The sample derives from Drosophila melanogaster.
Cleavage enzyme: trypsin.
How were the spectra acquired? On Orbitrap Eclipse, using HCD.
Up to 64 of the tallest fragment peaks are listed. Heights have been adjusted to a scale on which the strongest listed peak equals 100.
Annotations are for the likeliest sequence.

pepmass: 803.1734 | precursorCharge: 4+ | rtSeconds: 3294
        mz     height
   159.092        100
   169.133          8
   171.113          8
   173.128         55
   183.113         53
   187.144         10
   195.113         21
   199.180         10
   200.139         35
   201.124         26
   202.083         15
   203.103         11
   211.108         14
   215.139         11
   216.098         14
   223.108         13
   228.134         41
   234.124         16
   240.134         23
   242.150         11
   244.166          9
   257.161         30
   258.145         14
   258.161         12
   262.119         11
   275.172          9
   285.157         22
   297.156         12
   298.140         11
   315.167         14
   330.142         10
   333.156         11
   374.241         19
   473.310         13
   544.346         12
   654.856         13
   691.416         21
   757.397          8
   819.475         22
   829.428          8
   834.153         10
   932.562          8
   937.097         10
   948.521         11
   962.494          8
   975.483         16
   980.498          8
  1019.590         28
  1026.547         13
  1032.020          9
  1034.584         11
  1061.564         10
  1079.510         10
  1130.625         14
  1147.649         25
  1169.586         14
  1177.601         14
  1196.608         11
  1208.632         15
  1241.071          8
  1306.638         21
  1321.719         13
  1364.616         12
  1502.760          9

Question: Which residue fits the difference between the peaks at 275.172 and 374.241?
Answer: The gap equals 99.069 and corresponds to valine (V), which has a residue mass of 99.068.

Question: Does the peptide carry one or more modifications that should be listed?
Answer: None to report.

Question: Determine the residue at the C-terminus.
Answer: Lysine, K.

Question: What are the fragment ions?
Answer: 275.172 -> y2 +QK; 374.241 -> y3 +V; 473.310 -> y4 +V; 544.346 -> y5 +A; 691.416 -> y6 +F; 819.475 -> y7 +Q; 932.562 -> y8 +L; 1019.590 -> y9 +S; 1147.649 -> y10 +Q; 228.134 -> b2 +IN; 315.167 -> b3 +S; 1177.601 -> b11; 1306.638 -> b12 +E; 975.483 -> b17 2+; 1032.020 -> b18 2+ +I; 257.161 -> y2-H2O; 258.145 -> y2-NH3; 1130.625 -> y10-NH3; 211.108 -> b2-NH3; 297.156 -> b3-H2O; 298.140 -> b3-NH3; 200.139 -> a2; 171.113 -> internal-AV; 173.128 -> internal-SL-CO; 183.113 -> internal-SL-H2O; 201.124 -> internal-SL; 202.083 -> internal-NS; 216.098 -> internal-QS; 242.150 -> internal-QI; 330.142 -> internal-SNQ; 159.092 -> immonium W

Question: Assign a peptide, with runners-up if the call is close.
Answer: INSSASRYNALEKWSNQIQSLQFAVVQK (99%)

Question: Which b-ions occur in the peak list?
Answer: b2, b3, b11, b12, b17 and b18.

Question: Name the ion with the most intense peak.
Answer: The ion immonium W gives the peak at m/z 159.092; it corresponds to the immonium ion of tryptophan.

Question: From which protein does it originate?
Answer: COP9 signalosome complex subunit 2 (alien, Q94899), residues 415 to 442.